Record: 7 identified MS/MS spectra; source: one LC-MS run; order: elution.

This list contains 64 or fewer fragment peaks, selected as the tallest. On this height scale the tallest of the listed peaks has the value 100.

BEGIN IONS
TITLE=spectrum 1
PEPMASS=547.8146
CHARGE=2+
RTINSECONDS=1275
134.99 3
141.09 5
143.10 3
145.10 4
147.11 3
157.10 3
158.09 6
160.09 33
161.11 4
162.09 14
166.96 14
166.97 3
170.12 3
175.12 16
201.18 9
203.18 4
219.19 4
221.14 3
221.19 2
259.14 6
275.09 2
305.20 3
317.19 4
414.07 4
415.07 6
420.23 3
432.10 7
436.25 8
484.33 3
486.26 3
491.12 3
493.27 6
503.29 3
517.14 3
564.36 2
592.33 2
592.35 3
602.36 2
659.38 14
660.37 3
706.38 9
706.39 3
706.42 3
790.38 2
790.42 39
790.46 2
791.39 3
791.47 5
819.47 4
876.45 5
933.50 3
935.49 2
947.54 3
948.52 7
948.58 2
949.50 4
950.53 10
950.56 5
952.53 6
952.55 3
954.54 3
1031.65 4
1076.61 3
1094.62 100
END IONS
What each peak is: 175.12 (y1 +R); 503.29 (y4 +NLT); 602.36 (y5 +V); 659.38 (y6 +G); 436.25 (b1 +(+304.21)-M); 493.27 (b2 +G); 592.35 (b3 +V); 706.39 (b4 +N); 819.47 (b5 +L); 259.14 (y2-17); 486.26 (y4-17); 564.36 (a3); 1094.62 (p)
Peptide call: (+304.21)-MGVNLTR (prob. 99%)
Calculated mass: 1093.6221 Da; Precursor mass error: -6.8 ppm; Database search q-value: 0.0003

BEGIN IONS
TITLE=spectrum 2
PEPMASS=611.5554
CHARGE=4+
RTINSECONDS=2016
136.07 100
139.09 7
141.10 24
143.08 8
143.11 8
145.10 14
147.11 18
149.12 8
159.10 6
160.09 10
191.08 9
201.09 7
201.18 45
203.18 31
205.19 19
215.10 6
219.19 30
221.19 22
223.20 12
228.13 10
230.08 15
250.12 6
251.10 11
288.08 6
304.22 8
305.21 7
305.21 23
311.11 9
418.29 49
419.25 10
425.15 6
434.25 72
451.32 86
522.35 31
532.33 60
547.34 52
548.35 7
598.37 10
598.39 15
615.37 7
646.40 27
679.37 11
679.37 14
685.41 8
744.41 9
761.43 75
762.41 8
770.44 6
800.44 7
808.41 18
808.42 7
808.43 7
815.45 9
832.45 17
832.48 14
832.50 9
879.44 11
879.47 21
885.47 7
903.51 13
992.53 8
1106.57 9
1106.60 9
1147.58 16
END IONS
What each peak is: 451.32 (y1 +K(+304.21)); 598.39 (y2 +F); 770.44 (y4 +GD); 885.47 (y5 +D); 418.29 (b1 +(+304.21)-L); 532.33 (b2 +N); 679.37 (b3 +M(+15.99)); 808.42 (b4 +E); 879.47 (b5 +A); 992.53 (b6 +I); 1106.57 (b7 +N); 288.08 (internal DGD); 425.15 (internal NYM(+15.99)); 136.07 (Imm-Y)
Peptide call: (+304.21)-LNM(+15.99)EAINYM(+15.99)AADGDFK(+304.21) (prob. 99%)
Calculated mass: 2442.2021 Da; Precursor mass error: -3.9 ppm; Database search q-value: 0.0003

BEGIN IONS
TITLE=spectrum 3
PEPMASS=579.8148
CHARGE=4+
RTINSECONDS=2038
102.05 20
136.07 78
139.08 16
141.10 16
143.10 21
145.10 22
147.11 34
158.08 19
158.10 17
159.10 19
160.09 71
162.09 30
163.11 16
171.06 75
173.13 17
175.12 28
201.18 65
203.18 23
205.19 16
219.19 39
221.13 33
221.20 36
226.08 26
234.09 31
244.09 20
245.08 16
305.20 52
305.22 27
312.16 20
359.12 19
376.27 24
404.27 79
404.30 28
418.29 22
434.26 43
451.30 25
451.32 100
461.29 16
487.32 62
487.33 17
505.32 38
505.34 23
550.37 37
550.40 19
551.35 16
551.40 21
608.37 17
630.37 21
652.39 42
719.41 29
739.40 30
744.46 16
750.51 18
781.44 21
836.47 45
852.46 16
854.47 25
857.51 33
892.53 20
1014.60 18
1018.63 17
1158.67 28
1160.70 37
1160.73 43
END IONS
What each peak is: 451.32 (y1 +K(+304.21)); 550.40 (y2 +V); 750.51 (y4 +TV); 505.34 (b2 +(+304.21)-VT); 652.39 (b3 +F); 781.44 (b4 +E); 852.46 (b5 +A); 487.32 (b2-18); 102.05 (Imm-E)
Peptide call: (+304.21)-VTFEADENENITVVK(+304.21) (prob. 99%)
Calculated mass: 2315.2470 Da; Precursor mass error: -7.3 ppm; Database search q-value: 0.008

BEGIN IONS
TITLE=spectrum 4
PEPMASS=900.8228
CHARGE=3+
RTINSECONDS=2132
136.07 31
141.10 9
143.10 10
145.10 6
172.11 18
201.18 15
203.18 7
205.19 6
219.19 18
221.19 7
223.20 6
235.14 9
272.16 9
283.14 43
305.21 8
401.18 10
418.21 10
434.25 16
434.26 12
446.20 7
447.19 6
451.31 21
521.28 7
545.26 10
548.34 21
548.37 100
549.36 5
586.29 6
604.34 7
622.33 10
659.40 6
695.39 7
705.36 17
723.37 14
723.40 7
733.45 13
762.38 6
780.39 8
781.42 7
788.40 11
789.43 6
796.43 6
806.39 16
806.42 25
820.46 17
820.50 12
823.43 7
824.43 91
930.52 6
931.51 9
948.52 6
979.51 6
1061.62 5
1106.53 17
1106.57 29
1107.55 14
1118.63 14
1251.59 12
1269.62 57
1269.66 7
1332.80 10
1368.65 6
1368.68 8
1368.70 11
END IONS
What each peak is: 451.31 (y1 +K(+304.21)); 548.37 (y2 +P); 733.45 (y4 +GQ); 820.50 (y5 +S); 1061.62 (y7 +LQ); 1118.63 (y8 +G); 1332.80 (y10 +LT); 434.26 (b1 +(+304.21)-E); 622.33 (b3 +ST); 723.37 (b4 +T); 824.43 (b5 +T); 1106.57 (b8 +PGQ); 1269.62 (b9 +Y); 1368.70 (b10 +V); 659.40 (y3-17); 930.52 (y6-18); 931.51 (y6-17); 705.36 (b4-18); 806.42 (b5-18); 1251.59 (b9-18); 796.43 (a5); 283.14 (internal PGQ); 446.20 (internal PGQY); 136.07 (Imm-Y)
Peptide call: (+304.21)-ESTTTPGQYVLTGLQSGQPK(+304.21) (prob. 99%)
Calculated mass: 2699.4591 Da; Precursor mass error: -4.6 ppm; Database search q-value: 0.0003

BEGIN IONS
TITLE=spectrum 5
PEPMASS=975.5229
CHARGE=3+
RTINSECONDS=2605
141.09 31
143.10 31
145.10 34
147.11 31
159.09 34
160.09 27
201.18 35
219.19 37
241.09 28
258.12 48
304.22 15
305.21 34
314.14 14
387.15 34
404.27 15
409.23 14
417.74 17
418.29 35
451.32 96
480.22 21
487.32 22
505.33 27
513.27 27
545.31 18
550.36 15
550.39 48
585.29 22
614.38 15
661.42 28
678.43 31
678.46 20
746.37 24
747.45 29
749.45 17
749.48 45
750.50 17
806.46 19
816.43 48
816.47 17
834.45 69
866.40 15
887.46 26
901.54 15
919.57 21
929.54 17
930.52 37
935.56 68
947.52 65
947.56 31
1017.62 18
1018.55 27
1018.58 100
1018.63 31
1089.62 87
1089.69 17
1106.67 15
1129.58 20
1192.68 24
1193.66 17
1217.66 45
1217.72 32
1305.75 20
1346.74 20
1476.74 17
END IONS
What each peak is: 451.32 (y1 +K(+304.21)); 550.39 (y2 +V); 749.48 (y4 +AQ); 935.56 (y5 +W); 1192.68 (y8 +GEA); 1305.75 (y9 +L); 418.29 (b1 +(+304.21)-L); 505.33 (b2 +S); 834.45 (b5 +QNS); 947.56 (b6 +L); 1018.58 (b7 +A); 1089.62 (b8 +A); 1217.66 (b9 +Q); 1346.74 (b10 +E); 661.42 (y3-17); 487.32 (b2-18); 929.54 (b6-18); 930.52 (b6-17); 387.15 (internal QEE); 159.09 (Imm-W)
Peptide call: (+304.21)-LSQNSLAAQEEGSLGEAWAQVK(+304.21) (prob. 99%)
Calculated mass: 2923.5501 Da; Precursor mass error: -1.1 ppm; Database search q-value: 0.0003

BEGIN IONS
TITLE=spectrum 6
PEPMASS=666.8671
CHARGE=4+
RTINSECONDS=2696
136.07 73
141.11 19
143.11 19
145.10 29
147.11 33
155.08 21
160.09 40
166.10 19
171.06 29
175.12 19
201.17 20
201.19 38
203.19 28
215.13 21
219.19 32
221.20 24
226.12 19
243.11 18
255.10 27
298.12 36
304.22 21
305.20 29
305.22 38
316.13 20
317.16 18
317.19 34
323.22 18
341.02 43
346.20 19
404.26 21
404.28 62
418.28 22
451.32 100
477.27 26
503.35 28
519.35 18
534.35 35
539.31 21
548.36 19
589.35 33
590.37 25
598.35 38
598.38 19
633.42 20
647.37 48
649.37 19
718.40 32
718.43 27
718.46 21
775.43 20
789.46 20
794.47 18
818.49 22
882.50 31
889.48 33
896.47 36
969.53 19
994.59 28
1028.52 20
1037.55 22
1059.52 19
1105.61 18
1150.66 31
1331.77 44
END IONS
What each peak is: 451.32 (y1 +K(+304.21)); 598.35 (y2 +M(+15.99)); 882.50 (y5 +NAV); 404.28 (b1 +(+304.21)-V); 503.35 (b2 +V); 590.37 (b3 +S); 718.43 (b4 +Q); 534.35 (y2-64); 633.42 (y3-64); 818.49 (y5-64); 1037.55 (b7-18); 1150.66 (b8-18); 136.07 (Imm-Y)
Peptide call: (+304.21)-VVSQYSSLLSPMSVNAVM(+15.99)K(+304.21) (prob. 90%)
Calculated mass: 2663.4488 Da; Precursor mass error: -3.6 ppm; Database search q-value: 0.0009

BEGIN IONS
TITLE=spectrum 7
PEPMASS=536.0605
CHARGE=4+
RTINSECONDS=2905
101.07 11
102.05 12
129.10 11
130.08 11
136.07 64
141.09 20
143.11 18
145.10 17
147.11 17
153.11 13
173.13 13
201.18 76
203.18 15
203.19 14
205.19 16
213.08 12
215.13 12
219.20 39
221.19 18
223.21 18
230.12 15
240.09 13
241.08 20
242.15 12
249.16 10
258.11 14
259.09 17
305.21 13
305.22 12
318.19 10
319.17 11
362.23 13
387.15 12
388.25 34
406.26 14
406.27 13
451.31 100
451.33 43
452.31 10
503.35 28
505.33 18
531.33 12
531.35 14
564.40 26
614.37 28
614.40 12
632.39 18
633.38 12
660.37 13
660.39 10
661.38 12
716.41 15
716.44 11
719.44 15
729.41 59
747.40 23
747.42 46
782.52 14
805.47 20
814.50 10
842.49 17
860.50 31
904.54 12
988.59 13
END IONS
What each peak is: 451.31 (y1 +K(+304.21)); 614.37 (y2 +Y); 814.50 (y4 +SL); 406.26 (b1 +(+304.21)-T); 505.33 (b2 +V); 633.38 (b3 +Q); 805.47 (b5 +TA); 904.54 (b6 +V); 660.37 (y8-17^2); 716.41 (b4-18); 101.07 (Imm-Q); 136.07 (Imm-Y); 305.21 (cleaved tag)
Peptide call: (+304.21)-TVQTAVFLYSLYK(+304.21) (prob. 98%)
Calculated mass: 2140.2394 Da; Precursor mass error: -12.3 ppm; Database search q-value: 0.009

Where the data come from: Origin (species): Mus musculus. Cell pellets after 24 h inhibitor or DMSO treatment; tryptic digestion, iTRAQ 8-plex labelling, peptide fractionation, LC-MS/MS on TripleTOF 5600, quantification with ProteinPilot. Recorded for this sample: material: cultured fibroblast cells; time: 24 h treatment; medium: DMEM with 10% fetal bovine serum; mixed in run: normal NIH-3T3 and Ras-transformed NIH-3T3 cells treated with vehicle (DMSO), geldanamycin, PU-H71 or pochoxime A. The digestion used trypsin. Acquisition instrument: TripleTOF 5600.